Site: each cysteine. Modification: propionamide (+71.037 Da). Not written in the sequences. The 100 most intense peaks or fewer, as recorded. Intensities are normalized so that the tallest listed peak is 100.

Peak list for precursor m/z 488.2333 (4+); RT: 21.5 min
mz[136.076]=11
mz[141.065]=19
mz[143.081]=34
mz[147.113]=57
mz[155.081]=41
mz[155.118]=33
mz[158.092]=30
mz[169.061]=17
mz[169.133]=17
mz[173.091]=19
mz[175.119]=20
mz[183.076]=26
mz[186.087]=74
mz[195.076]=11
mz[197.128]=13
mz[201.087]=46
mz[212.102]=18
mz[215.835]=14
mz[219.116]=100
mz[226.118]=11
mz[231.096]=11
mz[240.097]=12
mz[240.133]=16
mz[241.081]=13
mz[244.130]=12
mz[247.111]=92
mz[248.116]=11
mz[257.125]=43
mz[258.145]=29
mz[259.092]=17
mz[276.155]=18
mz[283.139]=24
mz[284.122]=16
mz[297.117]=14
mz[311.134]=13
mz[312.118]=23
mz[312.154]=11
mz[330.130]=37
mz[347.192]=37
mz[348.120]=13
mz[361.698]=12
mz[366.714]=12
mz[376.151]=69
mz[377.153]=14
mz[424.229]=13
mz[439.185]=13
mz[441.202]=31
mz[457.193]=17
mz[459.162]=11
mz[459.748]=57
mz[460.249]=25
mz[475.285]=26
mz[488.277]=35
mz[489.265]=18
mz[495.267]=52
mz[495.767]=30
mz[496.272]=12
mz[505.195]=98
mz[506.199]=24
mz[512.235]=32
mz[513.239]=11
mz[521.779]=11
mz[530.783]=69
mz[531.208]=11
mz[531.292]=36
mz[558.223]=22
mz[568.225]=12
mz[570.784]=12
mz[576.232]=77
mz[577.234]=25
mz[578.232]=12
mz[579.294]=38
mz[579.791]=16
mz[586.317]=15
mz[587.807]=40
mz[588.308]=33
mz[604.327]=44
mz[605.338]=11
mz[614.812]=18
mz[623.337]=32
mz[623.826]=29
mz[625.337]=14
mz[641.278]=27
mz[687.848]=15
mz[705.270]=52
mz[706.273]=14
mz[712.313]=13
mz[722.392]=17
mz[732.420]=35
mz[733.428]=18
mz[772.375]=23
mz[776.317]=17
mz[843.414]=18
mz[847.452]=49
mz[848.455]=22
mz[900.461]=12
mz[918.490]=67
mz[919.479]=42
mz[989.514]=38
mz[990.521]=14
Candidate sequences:
1. M[Oxidation]VEEAEANAAADKEKAEK 99%
Molecular formula: C79H132N22O33S; Monoisotopic mass: 1948.9048 Da; Error: -0.4 ppm; Cleavages seen: 16 of 17; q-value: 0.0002; From protein: Chaperone protein DnaK (dnaK, R9ZRZ3); Protein positions: 509-526; Precursor neutral mass: 1948.904 Da; Order not shown by the fragments: M1-V2
Fragment ions: 219.116 [a2]; 505.195 [b4]; 247.111 [b2]; 576.232 [b5]; 186.087 [internal-AN]; 530.783 [y10++]; 376.151 [b3]; 918.490 [y8]; 459.748 [y8++]; 147.113 [y1]; 495.267 [y9++]; 705.270 [b6]; 847.452 [y7]; 201.087 [internal-EA]; 604.327 [y5]; 257.125 [internal-ANA]; 587.807 [y11++]; 579.294 [y11-NH3++]; 989.514 [y9]; 330.130 [internal-EEA]; 347.192 [y3]; 732.420 [y6]; 143.081 [internal-AA]; 588.308 [y11++ iso1]; 512.235 [b5-CH4SO]; 495.767 [y9++ iso1]; 158.092 [internal-AN-CO]; 258.145 [y2-H2O]; 641.278 [b6-CH4SO]; 475.285 [y4]; 183.076 [internal-EA-H2O]; 460.249 [y8++ iso1]; 577.234 [b5 iso1]; 506.199 [b4 iso1]; 312.118 [internal-EEA-H2O]; 558.223 [b5-H2O]; 848.455 [y7 iso1]; 173.091 [internal-EA-CO]; 614.812 [y12-NH3++]; 276.155 [y2]; 733.428 [y6 iso1]; 843.414 [y16-H2O++]; 776.317 [b7]; 259.092 [internal-EE]; 579.791 [y11-NH3++ iso1]; 586.317 [y5-H2O]; 687.848 [y13++]; 990.521 [y9 iso1]; 377.153 [b3 iso1]; 706.273 [b6 iso1]; 424.229 [y7++]; 241.081 [internal-EE-H2O]; 712.313 [b7-CH4SO]; 244.130 [internal-DK]; 578.232 [b5 iso2]; 366.714 [y6++]; 496.272 [y9++ iso2]; 900.461 [y8-H2O]; 312.154 [b3-CH4SO]; 231.096 [internal-EE-CO]; 248.116 [b2 iso1]; 513.239 [b5-CH4SO iso1]; 521.779 [y10-H2O++]

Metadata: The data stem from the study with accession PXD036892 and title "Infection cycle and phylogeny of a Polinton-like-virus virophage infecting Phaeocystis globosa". Experimental condition: method: Q Exactive HF. The sample was digested using trypsin. The experiment used HCD for fragmentation.